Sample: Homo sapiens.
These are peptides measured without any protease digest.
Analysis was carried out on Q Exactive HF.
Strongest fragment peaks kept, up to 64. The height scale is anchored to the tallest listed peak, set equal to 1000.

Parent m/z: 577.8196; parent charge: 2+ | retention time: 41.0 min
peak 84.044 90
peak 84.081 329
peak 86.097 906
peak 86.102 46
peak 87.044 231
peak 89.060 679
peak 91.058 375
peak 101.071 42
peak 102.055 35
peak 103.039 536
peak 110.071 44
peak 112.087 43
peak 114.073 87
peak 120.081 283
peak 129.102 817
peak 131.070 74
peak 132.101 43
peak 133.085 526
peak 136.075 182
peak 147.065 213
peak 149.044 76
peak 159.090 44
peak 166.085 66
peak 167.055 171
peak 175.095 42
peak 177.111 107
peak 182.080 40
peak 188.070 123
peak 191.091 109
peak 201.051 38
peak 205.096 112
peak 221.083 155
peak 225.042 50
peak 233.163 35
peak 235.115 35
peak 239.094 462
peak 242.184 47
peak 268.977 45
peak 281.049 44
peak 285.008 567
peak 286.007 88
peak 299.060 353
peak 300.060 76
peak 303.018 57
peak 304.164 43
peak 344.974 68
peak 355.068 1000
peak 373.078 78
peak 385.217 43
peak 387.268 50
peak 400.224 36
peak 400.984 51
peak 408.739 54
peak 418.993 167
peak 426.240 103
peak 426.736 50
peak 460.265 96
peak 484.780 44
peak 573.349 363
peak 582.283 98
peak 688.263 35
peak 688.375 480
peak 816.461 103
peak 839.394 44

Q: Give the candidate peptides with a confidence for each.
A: [Gln->pyro-Glu]-QNLKDLRVW (0.99)

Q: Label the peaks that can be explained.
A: 205.10 y1 +W; 304.16 y2 +V; 460.27 y3 +R; 573.35 y4 +L; 688.38 y5 +D; 408.74 y6²⁺ +K; 582.28 b5; 426.24 b7²⁺ +LR; 400.22 y6-NH3²⁺; 84.04 a1; 385.22 internal DLR; 84.08 imm. K-NH3; 86.10 imm. L/I; 101.07 imm. Q; 112.09 imm. R-NH3; 159.09 imm. W

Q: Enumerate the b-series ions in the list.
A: b5 and b7.

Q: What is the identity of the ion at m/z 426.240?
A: m/z 426.240 is assigned as b7²⁺, that is, the first 7 residues (QNLKDLR), charge 2+.

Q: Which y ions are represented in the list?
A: y1, y2, y3, y4, y5 and y6.

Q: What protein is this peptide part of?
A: 6-phosphofructo-2-kinase/fructose-2,6-bisphosphatase 3 (PFKFB3, Q16875), residues 289 to 297.